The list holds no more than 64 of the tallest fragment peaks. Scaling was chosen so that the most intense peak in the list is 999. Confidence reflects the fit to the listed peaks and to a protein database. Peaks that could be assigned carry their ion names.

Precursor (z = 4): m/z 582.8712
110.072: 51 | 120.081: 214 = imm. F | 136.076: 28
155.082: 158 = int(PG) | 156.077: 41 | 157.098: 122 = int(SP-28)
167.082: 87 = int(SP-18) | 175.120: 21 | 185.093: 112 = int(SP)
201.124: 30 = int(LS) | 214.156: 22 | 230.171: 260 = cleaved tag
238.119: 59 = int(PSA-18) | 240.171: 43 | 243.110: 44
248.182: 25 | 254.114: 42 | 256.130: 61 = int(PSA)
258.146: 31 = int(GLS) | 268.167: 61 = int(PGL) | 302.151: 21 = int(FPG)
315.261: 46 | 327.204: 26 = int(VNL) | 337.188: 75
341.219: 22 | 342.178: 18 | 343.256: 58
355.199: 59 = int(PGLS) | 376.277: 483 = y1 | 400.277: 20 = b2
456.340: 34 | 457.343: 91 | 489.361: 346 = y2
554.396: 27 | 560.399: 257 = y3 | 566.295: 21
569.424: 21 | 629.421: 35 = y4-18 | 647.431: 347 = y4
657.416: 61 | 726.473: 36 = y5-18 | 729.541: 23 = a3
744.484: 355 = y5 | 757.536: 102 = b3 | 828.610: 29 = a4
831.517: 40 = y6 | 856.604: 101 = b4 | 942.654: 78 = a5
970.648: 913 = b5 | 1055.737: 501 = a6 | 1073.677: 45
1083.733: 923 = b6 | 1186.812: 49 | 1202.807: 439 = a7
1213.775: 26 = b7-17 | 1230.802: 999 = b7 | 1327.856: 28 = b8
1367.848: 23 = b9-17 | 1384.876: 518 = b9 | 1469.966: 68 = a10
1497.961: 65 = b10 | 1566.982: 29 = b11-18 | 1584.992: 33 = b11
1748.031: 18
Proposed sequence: (+229.16)-GLK(+229.16)VNLFPGLSPSALK(+229.16)
Reliability: secure
Could also be: none
Formula: C101[13C]12H189N22[15N]3O26; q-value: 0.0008; Source protein: 182 kDa tankyrase-1-binding protein (TNKS1BP1, Q9C0C2); Residues: 1642-1657; Protein's organism: Homo sapiens; Observed mass: 2327.456 Da; Residues whose order the peaks leave open: G1-L2

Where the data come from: Organism: Homo sapiens. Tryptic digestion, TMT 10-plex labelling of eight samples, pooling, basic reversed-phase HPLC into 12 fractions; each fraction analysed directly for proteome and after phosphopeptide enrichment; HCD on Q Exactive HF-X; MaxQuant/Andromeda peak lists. Enzyme: trypsin. MS instrument: Q Exactive HF-X. The peak lists were processed by MaxQuant, which moves fragments of known charge to their 1+ m/z.